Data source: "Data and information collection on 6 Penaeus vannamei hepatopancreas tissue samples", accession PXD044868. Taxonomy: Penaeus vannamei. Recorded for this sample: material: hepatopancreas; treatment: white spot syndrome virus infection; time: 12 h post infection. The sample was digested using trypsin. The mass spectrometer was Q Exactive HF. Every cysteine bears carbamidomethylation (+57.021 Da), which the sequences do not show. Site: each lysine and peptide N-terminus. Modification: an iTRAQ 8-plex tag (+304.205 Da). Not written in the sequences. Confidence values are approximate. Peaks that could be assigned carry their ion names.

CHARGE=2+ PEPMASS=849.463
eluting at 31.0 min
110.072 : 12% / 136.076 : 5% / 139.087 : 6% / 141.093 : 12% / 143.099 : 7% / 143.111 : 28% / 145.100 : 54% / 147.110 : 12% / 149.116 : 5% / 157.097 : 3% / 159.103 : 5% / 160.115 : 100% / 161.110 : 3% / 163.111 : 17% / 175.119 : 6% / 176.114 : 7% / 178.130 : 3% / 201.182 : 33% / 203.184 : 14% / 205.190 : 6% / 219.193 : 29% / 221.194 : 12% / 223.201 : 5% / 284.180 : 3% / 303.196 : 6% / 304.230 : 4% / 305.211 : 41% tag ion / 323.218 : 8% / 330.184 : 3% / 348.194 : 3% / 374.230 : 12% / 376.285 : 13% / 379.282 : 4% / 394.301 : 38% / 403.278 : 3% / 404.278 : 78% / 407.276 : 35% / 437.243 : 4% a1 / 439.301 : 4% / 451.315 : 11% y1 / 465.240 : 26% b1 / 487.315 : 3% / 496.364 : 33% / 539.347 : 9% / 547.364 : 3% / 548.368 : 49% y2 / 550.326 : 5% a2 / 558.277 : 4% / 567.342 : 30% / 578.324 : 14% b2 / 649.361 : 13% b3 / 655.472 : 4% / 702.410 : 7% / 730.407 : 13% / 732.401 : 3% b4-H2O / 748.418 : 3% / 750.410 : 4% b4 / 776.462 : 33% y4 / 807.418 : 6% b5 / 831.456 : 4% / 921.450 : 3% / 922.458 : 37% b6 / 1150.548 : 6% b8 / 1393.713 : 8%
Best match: CIATGDPMPK, near certain
Formula: C59[13C]14H124N18[15N]2O21S2 | Monoisotopic mass: 1696.9102 Da | Cleavages seen: 8 of 9 | Protein's organism: Penaeus vannamei | Stretches of unproven order: P7-M8